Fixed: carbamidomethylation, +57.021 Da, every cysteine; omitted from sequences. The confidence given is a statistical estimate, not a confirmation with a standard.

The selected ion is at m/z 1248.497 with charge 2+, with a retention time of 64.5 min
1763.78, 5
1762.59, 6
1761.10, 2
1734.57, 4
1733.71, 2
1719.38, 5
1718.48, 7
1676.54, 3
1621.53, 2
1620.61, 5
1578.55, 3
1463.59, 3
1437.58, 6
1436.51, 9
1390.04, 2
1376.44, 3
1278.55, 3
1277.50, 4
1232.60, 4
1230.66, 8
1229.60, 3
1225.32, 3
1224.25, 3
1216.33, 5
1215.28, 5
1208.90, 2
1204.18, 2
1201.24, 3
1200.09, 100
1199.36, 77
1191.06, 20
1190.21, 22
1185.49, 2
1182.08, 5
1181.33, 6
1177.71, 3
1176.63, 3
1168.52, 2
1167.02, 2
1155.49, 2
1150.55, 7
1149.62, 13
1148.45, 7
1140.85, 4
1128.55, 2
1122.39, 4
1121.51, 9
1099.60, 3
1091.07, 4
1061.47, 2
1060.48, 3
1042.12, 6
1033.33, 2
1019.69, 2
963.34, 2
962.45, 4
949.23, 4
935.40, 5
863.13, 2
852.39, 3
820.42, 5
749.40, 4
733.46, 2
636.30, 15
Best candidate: LSDGEYIS[Phospho]DGEEGEDAITGDTDK [fairly high]
PTMs: phosphorylation on S8
Explained intensity: 41%
Bond coverage: 6 of 22
From protein: 480-kDa ankyrinG (Ank3, W6PPR4)
Residues: 860-882
Observed mass: 2494.979 Da
Residues whose order the peaks leave open: L1-D9, G10-E12, G13-E14, T18-K23
Peaks accounted for:
636.30 → y6
749.40 → y7
820.42 → y8
935.40 → y9
962.45 → b9-H3PO4
963.34 → b9-H3PO4 M+1
1060.48 → b9
1061.47 → b9 M+1
1121.51 → y11
1122.39 → y11 M+1
1148.45 → b11-H3PO4
1199.36 → precursor-H3PO4++
1232.60 → y12-H2O
1277.50 → b12-H3PO4
1278.55 → b12-H3PO4 M+1
1436.51 → y14
1437.58 → y14 M+1
1463.59 → b14-H3PO4
1578.55 → b15-H3PO4
1620.61 → y16-H3PO4
1621.53 → y16-H3PO4 M+1
1676.54 → b15
1733.71 → y17-H3PO4
1762.59 → b17-H3PO4
1763.78 → b17-H3PO4 M+1

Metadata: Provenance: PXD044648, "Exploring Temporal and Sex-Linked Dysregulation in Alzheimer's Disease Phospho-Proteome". The sample is from Mus musculus. Sample details: material: hippocampus; time: 9 months of age; extract: TiO2-enriched phosphopeptides. Protease for the digest: trypsin. Data were collected with CID fragmentation on LTQ Orbitrap Elite. Fragment m/z values are accurate only to about 0.5.